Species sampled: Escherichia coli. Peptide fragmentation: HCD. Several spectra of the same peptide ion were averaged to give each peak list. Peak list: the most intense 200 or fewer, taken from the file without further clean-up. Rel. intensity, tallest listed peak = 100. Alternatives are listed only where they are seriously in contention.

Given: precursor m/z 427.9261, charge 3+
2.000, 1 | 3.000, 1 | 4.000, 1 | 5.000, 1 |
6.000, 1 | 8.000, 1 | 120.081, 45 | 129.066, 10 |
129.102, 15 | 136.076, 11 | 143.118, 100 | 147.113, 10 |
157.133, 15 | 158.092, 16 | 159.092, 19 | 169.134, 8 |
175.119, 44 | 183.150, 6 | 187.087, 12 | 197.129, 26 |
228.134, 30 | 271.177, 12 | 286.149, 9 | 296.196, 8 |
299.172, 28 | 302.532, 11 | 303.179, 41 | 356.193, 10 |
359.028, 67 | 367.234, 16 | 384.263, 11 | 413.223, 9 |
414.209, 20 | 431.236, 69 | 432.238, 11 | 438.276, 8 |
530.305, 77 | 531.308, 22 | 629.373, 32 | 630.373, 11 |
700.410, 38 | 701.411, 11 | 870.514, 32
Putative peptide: GLGAIGLAVVQGAR, 99%
Modifications: none; Elemental formula: C56H100N18O16; Intensity explained: 69%; Bonds covered: 9 of 13; Taxon: Escherichia coli; Order not shown by the fragments: G1-G3, G6-L7, G12-A13
Marked peaks: 129.07 -> internal-GA | 143.12 -> a(2) | 158.09 -> y(1)-NH3 | 175.12 -> y(1) | 228.13 -> b(3) | 271.18 -> a(4) | 286.15 -> y(3)-NH3 | 299.17 -> b(4) | 303.18 -> y(3) | 356.19 -> internal-VQGA | 413.22 -> y(4)-H2O | 414.21 -> y(4)-NH3 | 431.24 -> y(4) | 432.24 -> y(4) iso1 | 530.31 -> y(5) | 531.31 -> y(5) iso1 | 629.37 -> y(6) | 630.37 -> y(6) iso1 | 700.41 -> y(7) | 701.41 -> y(7) iso1 | 870.51 -> y(9)